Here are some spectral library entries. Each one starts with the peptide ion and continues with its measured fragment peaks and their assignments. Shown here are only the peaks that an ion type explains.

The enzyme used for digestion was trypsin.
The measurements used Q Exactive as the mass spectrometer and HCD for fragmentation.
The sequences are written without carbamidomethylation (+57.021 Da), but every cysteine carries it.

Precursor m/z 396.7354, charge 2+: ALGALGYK
(157.133, 100) a2
(608.338, 57) y6
(367.197, 21) y3
(185.128, 17) b2
(147.113, 16) y1
(129.102, 13) y1-18
(136.075, 12) Y immonium
(310.176, 11) y2
(299.170, 10) GALG internal
(480.283, 9) y4
(242.149, 9) b3
(130.086, 9) y1-17
(721.417, 4) y7
(551.314, 3) y5
(171.112, 3) LG internal
(292.166, 2) y2-18
(224.138, 1) b3-18
(129.066, 1) GA internal
Certainty: firm, 99%

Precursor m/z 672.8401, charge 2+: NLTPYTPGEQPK
(228.133, 100) b2
(655.339, 90) y6
(200.139, 67) a2
(1016.498, 63) y9
(211.106, 41) b2-17
(412.181, 39) PGEQ internal
(233.127, 34) PY-28 internal
(129.102, 29) y1-18
(329.180, 28) b3
(261.122, 24) PY internal
(136.075, 20) Y immonium
(756.391, 19) y7
(147.112, 17) y1
(244.165, 16) y2
(312.154, 16) b3-17
(284.123, 15) PGE internal
(919.441, 13) y8
(362.168, 13) TPY internal
(355.197, 13) y3-17
(155.081, 11) PG internal
(102.055, 11) E immonium
(130.086, 10) y1-17
(344.160, 10) TPY-18 internal
(311.171, 9) b3-18
(328.174, 8) y6^2
(215.138, 8) LT internal
(550.276, 8) y10-18^2
(226.117, 8) QP internal
(354.212, 8) y3-18
(226.154, 8) y2-18
(1117.553, 8) y10
(559.279, 7) y10^2
(171.113, 7) TP-28 internal
(199.106, 7) TP internal
(508.749, 7) y9^2
(127.086, 6) PG-28 internal
(315.129, 5) GEQ internal
(369.687, 5) y7-18^2
Certainty: firm, 99%

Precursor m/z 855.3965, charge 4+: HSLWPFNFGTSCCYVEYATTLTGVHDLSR
(120.080, 100) F immonium
(187.143, 88) TL-28 internal
(136.075, 88) Y immonium
(110.071, 71) H immonium
(524.258, 60) b4
(215.138, 50) TL internal
(884.450, 49) y8
(225.097, 38) b2
(783.404, 37) y7
(159.091, 31) W immonium
(627.319, 31) y5
(338.180, 28) b3
(133.042, 23) C(cam) immonium
(882.419, 22) b7
(359.168, 22) PFN internal
(375.234, 20) y3
(229.117, 20) VE internal
(496.265, 18) a4
(235.106, 18) YA internal
(293.112, 17) EY internal
(197.127, 16) TL-18 internal
(768.374, 16) b6
(490.262, 16) y4
(201.122, 16) SL internal
(1098.573, 16) y10
(997.540, 16) y9
(1199.635, 15) y11
(1270.666, 14) y12
(506.247, 13) b4-18
(175.118, 12) y1
(296.102, 12) CY-28 internal
(311.162, 12) b5^2
(262.117, 10) FN internal
(781.891, 10) y14^2
(173.127, 10) SL-28 internal
(324.099, 9) CY internal
(772.880, 9) y14-18^2
(600.317, 9) y11^2
Certainty: firm, 99%

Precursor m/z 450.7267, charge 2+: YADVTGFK
(136.075, 100) Y immonium
(207.112, 27) a2
(129.102, 19) y1-18
(666.343, 14) y6
(147.112, 12) y1
(120.080, 12) F immonium
(737.379, 11) y7
(130.086, 7) y1-17
(351.200, 7) y3
(551.316, 6) y5
(235.106, 5) b2
(294.180, 5) y2
(159.076, 4) TG internal
(187.107, 4) DV-28 internal
(286.138, 2) ADV internal
(141.065, 2) TG-18 internal
(187.071, 2) AD internal
(131.081, 2) TG-28 internal
(373.170, 2) DVTG internal
(215.102, 2) DV internal
(350.132, 2) b3
(201.122, 2) VT internal
(205.096, 2) GF internal
(276.169, 1) y2-18
(173.127, 1) VT-28 internal
(177.101, 1) GF-28 internal
(316.150, 1) DVT internal
Certainty: firm, 99%